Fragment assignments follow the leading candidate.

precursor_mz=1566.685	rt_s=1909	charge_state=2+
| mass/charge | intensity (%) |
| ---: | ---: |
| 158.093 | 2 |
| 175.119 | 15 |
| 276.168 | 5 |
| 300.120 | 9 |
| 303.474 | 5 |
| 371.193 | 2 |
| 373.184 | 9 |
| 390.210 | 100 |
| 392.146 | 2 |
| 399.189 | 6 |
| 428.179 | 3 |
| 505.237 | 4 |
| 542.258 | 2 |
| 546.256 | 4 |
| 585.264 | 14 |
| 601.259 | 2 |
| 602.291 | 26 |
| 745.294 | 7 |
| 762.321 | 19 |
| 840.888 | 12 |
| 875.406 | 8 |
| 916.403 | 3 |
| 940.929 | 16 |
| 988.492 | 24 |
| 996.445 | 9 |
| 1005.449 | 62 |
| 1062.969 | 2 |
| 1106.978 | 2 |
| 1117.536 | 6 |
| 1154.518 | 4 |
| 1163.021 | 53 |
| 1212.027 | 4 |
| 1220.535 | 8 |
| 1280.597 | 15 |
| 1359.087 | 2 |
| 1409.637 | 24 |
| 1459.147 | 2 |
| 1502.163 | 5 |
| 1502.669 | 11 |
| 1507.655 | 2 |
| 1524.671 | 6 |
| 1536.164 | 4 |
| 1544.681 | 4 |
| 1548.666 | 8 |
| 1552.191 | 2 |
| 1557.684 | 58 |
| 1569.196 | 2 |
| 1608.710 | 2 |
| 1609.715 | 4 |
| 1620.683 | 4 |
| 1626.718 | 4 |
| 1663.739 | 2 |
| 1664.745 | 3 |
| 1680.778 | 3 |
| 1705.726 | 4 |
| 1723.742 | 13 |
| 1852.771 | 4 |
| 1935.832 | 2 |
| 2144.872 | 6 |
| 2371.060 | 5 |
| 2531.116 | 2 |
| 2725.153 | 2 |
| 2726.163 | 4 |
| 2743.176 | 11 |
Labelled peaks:
y1 +R	175.119
y2 +T	276.168
y3 +N	390.210
y4 +D	505.237
y5 +P	602.291
y6 +C(+57.02)	762.321
y7 +L	875.406
y8 +L	988.492
y9 +E	1117.536
y10 +Y	1280.597
y11 +E	1409.637
y12 +D	1524.671
y13 +R	1680.778
y13++	840.888
y15++ +AE	940.929
y16++ +E	1005.449
y17++ +D	1062.969
y19++ +LS	1163.021
y20++ +D	1220.535
y25++	1502.163
b14	1608.710
b15 +D	1723.742
b16 +E	1852.771
b18 +YE	2144.872
b20 +LL	2371.060
b23 +C(+57.02)PD	2743.176
y1-NH3	158.093
y3-NH3	373.184
y5-NH3	585.264
y6-NH3	745.294
y13-NH3	1663.739
y16-H2O++	996.445
y19-NH3++	1154.518
y20-NH3++	1212.027
b3-H2O	300.120
b4-H2O	399.189
b5-H2O	546.256
b15-H2O	1705.726
b23-H2O	2725.153
parent-H2O++	1557.684
FED internal	392.146
PDNT internal	428.179
y25++ isotope	1502.669
y13-NH3 isotope	1664.745
b23-H2O isotope	2726.163
Possible sequences: {"ESTVFEDLSDEAERDEYELLC(+57.02)PDNTR": "confident"}
Mods: carbamidomethylation on C21
Bond coverage: 19 of 25
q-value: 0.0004
From protein: Lactotransferrin (LTF, P02788)
Organism: Homo sapiens
Neutral mass: 3131.355 Da

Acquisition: Origin (species): Homo sapiens. The peptides result from digestion with trypsin. Acquisition was done on Q Exactive HF.